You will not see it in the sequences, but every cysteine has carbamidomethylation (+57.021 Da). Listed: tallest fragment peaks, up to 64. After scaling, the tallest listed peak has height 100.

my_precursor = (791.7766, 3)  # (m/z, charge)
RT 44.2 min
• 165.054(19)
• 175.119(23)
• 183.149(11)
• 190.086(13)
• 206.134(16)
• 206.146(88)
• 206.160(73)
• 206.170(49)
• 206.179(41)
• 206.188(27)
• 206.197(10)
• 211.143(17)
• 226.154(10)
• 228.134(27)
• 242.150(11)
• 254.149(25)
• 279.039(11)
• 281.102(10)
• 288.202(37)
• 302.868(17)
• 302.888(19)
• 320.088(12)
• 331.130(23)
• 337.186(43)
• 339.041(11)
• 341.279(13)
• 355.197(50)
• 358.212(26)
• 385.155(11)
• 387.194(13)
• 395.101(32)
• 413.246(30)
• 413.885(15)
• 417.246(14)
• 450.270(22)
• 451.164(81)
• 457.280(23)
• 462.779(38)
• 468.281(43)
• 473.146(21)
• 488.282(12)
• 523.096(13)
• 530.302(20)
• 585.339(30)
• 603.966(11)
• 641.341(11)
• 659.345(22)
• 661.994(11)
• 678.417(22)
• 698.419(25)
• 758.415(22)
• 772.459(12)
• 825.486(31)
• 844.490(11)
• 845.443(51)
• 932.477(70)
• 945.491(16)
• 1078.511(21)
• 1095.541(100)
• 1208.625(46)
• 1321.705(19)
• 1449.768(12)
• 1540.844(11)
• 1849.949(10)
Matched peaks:
175.119  y1 +R
530.302  y4 +NIQ
659.345  y5 +E
758.415  y6 +V
845.443  y7 +S
932.477  y8 +S
1095.541  y9 +Y
1208.625  y10 +L
1321.705  y11 +L
1449.768  y12 +Q
254.149  b2 +(+26)-LN
355.197  b3 +T
468.281  b4 +I
678.417  b6 +PL
825.486  b7 +F
641.341  y5-H2O
1078.511  y9-NH3
337.186  b3-H2O
450.270  b4-H2O
226.154  a2
358.212  internal-PLF
457.280  internal-PLFV
585.339  internal-PLFVQ
698.419  internal-PLFVQL
Best candidate: (+26)-LNTIPLFVQLLYSSVENIQR (0.85)
Calculated monoisotopic mass: 2372.3104 Da | Error: -1.0 ppm | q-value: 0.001 | Taxon: Mus musculus | Order taken from the database: L1-N2, P5-L6, N17-Q19

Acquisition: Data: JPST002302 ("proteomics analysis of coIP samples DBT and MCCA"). Sample from Mus musculus. Sample details: treatment: anti-MCCA antibody pull-down. The proteins were cleaved with trypsin. Recorded with HCD fragmentation (instrument: Q Exactive).